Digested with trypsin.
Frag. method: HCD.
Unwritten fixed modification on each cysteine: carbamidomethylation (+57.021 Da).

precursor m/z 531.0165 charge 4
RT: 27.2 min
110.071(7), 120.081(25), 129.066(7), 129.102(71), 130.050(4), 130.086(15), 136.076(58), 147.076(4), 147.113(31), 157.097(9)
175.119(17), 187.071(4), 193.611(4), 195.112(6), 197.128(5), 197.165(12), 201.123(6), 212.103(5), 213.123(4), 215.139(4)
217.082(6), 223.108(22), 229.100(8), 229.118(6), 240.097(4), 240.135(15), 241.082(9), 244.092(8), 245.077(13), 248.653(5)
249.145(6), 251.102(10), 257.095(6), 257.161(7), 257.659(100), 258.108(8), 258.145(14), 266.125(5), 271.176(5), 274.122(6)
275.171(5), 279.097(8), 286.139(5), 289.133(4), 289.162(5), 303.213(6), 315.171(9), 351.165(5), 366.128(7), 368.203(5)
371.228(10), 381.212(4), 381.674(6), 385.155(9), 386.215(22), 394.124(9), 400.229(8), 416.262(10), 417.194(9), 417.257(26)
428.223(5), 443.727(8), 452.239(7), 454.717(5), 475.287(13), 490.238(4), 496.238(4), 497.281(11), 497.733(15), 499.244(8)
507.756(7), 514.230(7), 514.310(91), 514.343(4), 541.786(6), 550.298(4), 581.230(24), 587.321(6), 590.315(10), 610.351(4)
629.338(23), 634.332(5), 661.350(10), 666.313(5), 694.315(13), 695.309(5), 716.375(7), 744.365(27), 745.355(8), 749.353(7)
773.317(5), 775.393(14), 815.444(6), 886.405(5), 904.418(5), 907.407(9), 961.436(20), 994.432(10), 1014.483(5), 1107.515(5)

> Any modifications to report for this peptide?
No reportable modification.

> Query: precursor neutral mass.
With 1.00728 as the proton mass, (m/z − 1.00728) × 4 = 2120.037 Da.

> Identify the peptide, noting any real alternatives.
KIEKEEEQLSYDDPNRK
Conf.: near certain, 98%

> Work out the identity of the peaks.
{"y1 +K": 147.11, "y2 +R": 303.21, "y3 +N": 417.26, "y4 +P": 514.31, "y4++": 257.66, "y5 +D": 629.34, "y5++": 315.17, "y6 +D": 744.37, "y8++ +SY": 497.73, "b3 +KIE": 371.23, "b7++": 443.73, "b8++ +Q": 507.76, "y1-H2O": 129.10, "y1-NH3": 130.09, "y3-NH3": 400.23, "y4-NH3": 497.28, "y4-NH3++": 249.15, "b5-H2O": 610.35, "b8-NH3++": 499.24, "internal-SYD": 366.13, "internal-PNR": 368.20, "internal-YDD": 394.12, "imm(Y)": 136.08}

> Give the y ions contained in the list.
y1, y2, y3, y4, y5, y6 and y8.

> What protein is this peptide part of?
Intraflagellar transport protein 70A (IFT70A, Q86WT1), residues 523 to 539.

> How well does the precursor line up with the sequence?
m/z (calc) = 531.0169; error = -0.8 ppm.